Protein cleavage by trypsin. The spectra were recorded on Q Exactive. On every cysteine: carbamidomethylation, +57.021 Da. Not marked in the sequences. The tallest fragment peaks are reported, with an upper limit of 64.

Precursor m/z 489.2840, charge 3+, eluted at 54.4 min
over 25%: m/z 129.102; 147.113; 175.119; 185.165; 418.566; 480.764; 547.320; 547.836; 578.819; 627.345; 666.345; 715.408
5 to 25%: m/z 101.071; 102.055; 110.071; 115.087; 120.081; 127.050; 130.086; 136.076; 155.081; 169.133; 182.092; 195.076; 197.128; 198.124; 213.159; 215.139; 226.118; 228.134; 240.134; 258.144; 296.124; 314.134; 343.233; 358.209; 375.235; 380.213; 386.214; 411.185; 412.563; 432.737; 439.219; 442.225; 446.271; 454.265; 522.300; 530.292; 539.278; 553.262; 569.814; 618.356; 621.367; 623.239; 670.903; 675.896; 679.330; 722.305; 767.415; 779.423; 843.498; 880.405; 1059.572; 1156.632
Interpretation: IVPPSEKPATASLR
Probability correct: 0.99
Mods: none; Molecular formula: C65H112N18O20; Theoretical neutral mass: 1464.8300 Da; Precursor mass error: +0.1 ppm; Explained intensity: 52%; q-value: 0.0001; Measured neutral mass: 1464.830 Da; Order taken from the database: I1-V2, S5-E6, S12-L13
Fragment matches: 102.055 E immonium, 175.119 y1, 185.165 a2, 213.159 b2, 296.124 int. PSE-H2O, 314.134 int. PSE, 358.209 y7++, 375.235 y3, 386.214 y11+++, 411.185 int. PPSE, 418.566 y12+++, 442.225 int. PSEK, 446.271 y4, 530.292 y10++, 539.278 int. PPSEK, 547.320 y5, 569.814 y11-H2O++, 578.819 y11++, 618.356 y6, 627.345 y12++, 715.408 y7, 843.498 y8, 1059.572 y10, 1156.632 y11